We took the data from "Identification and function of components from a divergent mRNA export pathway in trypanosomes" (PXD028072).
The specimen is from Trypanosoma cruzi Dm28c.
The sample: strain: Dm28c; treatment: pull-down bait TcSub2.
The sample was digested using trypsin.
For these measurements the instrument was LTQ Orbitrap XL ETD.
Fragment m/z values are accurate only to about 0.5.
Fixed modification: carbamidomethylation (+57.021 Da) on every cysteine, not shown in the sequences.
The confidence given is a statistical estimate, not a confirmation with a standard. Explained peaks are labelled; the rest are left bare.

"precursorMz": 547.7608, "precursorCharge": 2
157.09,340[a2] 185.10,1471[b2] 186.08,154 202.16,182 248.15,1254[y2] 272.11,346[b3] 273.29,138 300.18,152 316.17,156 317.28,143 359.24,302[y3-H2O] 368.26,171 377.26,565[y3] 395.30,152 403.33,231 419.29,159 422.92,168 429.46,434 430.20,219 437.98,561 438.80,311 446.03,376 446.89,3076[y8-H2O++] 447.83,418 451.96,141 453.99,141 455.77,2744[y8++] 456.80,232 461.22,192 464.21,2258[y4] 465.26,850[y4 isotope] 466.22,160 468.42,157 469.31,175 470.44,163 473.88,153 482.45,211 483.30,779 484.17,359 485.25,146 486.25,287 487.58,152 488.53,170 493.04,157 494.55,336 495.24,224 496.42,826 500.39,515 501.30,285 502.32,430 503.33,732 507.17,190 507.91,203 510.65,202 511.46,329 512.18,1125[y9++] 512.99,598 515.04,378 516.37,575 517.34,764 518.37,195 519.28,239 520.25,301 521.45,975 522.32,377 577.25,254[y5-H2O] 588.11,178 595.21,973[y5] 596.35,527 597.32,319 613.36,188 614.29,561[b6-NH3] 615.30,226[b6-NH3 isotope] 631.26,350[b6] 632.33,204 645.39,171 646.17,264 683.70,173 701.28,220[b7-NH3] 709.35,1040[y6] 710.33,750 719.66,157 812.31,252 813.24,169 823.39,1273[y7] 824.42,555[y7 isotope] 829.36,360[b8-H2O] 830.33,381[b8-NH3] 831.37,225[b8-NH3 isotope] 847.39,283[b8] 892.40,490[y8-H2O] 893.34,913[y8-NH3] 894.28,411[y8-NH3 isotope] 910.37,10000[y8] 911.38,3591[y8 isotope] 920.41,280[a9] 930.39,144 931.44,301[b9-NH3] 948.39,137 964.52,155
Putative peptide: ALSNNMSETK (0.99)
Modified residues: none
Mass error: -0.3 ppm
Explained intensity: 65%
Backbone bonds with an ion: 8 of 9
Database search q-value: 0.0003
Taxon: Trypanosoma cruzi
Observed mass: 1093.507 Da
Order taken from the database: T9-K10